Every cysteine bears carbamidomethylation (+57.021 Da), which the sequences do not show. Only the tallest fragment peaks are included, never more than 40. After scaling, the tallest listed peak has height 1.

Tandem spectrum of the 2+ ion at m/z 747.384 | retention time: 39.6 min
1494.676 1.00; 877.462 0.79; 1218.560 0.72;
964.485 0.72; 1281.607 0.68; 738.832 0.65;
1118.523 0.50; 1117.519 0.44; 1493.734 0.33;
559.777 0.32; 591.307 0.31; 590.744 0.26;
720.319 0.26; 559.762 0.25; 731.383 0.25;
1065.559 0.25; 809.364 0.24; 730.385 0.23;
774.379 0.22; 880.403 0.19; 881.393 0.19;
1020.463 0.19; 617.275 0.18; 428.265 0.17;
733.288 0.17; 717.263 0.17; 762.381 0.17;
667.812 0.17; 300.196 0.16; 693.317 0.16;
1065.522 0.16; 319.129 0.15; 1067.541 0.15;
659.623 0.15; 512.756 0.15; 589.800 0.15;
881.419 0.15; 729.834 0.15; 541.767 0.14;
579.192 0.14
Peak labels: y4+ at 428.265, y7+ +SSQ at 730.385, y8+ +F at 877.462, y9+ +S at 964.485, y10+ +T at 1065.522, y12+ +SE at 1281.607, b3+ +VIS at 300.196
Putative peptide: VISETSFSSQPVGR
How sure: very high, 99%
Bonds covered: 7 of 13
From protein: ATPase H+ transporting accessory protein 1b (LOC116043674, A0A8D0A5A6)
Location: 213-226
Residues whose order the peaks leave open: V1-I2, S8-Q10, P11-R14
Another precursor seems to contribute: EFTPEEHLSYDK (2+, m/z 747.84): y6+ at 762.381, y8+ at 1020.463, y9+ at 1117.519, y10+ at 1218.560

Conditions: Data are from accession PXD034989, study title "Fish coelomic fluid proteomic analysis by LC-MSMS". The proteins underwent trypsin digestion. Instrument of acquisition: timsTOF Pro.